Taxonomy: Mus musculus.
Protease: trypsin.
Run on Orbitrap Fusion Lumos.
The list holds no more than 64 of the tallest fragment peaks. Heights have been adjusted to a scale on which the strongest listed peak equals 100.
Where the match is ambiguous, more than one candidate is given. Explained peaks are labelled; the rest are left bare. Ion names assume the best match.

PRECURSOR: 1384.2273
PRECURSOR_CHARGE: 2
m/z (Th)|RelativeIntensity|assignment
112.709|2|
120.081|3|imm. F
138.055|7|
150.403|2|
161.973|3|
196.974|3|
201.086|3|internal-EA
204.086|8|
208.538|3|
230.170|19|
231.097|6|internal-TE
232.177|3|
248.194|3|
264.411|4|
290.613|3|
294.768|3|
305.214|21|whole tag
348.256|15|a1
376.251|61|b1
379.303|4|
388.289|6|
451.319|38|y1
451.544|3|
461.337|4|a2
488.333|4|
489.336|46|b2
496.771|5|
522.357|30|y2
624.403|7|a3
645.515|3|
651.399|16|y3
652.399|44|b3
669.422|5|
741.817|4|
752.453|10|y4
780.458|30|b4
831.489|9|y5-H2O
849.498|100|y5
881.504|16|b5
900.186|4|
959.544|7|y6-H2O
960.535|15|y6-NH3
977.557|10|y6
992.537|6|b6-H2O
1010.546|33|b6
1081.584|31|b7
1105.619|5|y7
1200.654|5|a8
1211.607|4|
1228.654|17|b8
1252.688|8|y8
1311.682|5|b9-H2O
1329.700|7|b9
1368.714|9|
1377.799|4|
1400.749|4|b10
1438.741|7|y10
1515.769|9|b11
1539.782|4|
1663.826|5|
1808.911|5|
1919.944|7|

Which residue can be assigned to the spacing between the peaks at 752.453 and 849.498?
A residue mass of 97.053, that of proline (P), matches the observed gap of 97.045.

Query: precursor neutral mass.
Neutral mass = 2 × (m/z − 1.00728) = 2766.440 Da.

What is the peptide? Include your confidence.
* [TMTpro]-ALYQTEAFTADFQQPTEAK[TMTpro]: 0.99

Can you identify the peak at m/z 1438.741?
The peak at m/z 1438.741 belongs to y10, i.e. the last 10 residues (ADFQQPTEAK), charge 1+.

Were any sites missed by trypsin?
None.

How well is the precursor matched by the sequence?
Error in ppm: +1.4 (calculated m/z 1384.2254).